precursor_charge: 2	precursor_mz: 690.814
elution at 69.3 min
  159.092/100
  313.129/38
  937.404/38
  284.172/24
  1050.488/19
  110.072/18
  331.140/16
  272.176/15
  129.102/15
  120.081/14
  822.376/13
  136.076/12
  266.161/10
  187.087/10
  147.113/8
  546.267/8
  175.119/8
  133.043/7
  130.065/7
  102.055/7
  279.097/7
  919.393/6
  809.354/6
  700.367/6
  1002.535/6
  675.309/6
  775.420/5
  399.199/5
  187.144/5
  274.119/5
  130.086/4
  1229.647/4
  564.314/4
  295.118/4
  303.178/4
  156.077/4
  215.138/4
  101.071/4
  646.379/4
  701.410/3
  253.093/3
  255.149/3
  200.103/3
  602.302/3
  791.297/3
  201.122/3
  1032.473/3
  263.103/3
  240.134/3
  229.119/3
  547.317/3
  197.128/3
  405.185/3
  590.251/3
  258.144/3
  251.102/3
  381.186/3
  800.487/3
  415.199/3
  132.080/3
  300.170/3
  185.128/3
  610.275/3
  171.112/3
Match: GSWIDFEFDHK
Confidence in the match: very high, 99%
Elemental formula: C65H85N15O19 | Intensity explained: 72% | Order not fixed by the main ion series: G1-W3
Peak assignments:
147.113 → y1
284.172 → y2
399.199 → y3
546.267 → y4
675.309 → y5
822.376 → y6
937.404 → y7
1050.488 → y8
331.140 → b3
129.102 → y1-H2O
130.086 → y1-NH3
266.161 → y2-H2O
381.186 → y3-H2O
919.393 → y7-H2O
1032.473 → y8-H2O
610.275 → y9-NH3++
313.129 → b3-H2O
201.122 → internal ID-CO
229.119 → internal ID
253.093 → internal DH
263.103 → internal DF
272.176 → internal WI-CO
274.119 → internal SW
300.170 → internal WI
415.199 → internal WID
102.055 → immonium E
110.072 → immonium H
120.081 → immonium F
159.092 → immonium W

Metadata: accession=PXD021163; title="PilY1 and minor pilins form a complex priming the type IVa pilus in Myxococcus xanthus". The sample was obtained from Myxococcus xanthus DK 1622. The sample: strain: DK1622 derivative. The proteins were cleaved with trypsin. Instrument | Q Exactive.